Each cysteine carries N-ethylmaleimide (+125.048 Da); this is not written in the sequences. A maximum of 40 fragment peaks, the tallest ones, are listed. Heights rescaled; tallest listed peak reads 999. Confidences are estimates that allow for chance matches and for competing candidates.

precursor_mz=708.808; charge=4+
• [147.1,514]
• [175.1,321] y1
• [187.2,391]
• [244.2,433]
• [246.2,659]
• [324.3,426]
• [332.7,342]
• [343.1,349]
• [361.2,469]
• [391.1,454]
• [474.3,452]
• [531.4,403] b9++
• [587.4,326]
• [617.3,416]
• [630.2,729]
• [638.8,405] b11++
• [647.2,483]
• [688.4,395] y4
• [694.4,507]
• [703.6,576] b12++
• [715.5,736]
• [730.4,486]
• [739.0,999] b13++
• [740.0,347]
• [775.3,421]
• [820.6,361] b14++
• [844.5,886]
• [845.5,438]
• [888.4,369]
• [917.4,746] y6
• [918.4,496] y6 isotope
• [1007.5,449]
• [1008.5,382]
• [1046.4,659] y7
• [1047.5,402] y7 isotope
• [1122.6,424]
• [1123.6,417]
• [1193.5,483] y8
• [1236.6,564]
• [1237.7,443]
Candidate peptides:
1. FPHHDNELAQSEAYFENDCWVR, 0.90
PTMs: only the fixed ones
Molecular formula: C126H170N34O40S
Calculated mass: 2831.2034 Da
Cleavages seen: 9 of 21
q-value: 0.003
Observed mass: 2831.203 Da
Order taken from the database: F1-A9, Q10-S11, N17-D18, C19-V21

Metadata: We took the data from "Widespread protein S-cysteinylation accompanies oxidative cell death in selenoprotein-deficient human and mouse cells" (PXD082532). The study covers Homo sapiens and Mus musculus. Sample conditions: extract: in-gel tryptic digest. Proteolysis: trypsin. MS instrument: Orbitrap Fusion Lumos | fragmentation: HCD. Low-resolution MS/MS; allow 0.5 m/z on fragment masses.